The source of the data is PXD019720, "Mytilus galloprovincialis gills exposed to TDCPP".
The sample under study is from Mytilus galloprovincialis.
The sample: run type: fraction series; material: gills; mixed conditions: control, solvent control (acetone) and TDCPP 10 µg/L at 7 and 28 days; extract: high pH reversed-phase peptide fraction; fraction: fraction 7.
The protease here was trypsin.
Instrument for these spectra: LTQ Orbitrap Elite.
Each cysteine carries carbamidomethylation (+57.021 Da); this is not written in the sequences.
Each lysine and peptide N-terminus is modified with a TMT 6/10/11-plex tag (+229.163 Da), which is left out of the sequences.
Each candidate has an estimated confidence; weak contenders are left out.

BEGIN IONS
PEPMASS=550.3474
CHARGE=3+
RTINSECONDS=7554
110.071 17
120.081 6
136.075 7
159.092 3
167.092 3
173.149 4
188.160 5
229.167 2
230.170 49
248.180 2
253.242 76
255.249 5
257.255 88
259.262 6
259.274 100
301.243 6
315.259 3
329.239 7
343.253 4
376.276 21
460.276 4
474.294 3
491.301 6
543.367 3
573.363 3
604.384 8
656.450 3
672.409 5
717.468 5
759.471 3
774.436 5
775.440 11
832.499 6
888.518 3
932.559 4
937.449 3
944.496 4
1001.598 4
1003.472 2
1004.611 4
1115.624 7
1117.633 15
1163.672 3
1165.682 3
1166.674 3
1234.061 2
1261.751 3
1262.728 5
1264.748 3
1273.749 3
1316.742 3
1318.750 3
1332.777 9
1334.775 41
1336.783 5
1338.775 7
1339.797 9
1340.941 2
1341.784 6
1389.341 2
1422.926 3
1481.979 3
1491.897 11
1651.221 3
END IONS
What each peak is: 376.276 -> y1; 491.301 -> y2; 604.384 -> y3; 717.468 -> y4; 832.499 -> y5; 329.239 -> b1; 460.276 -> b2; 932.559 -> b4; 1273.749 -> b7; 301.243 -> a1; 230.170 -> cleaved tag
Best match: VMKDILDK (90%)
Calculated mass: 1648.0202 Da
Precursor error: +0.1 ppm
Explained intensity: 18%
Bond coverage: 7 of 7
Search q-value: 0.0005
Residues whose order the peaks leave open: none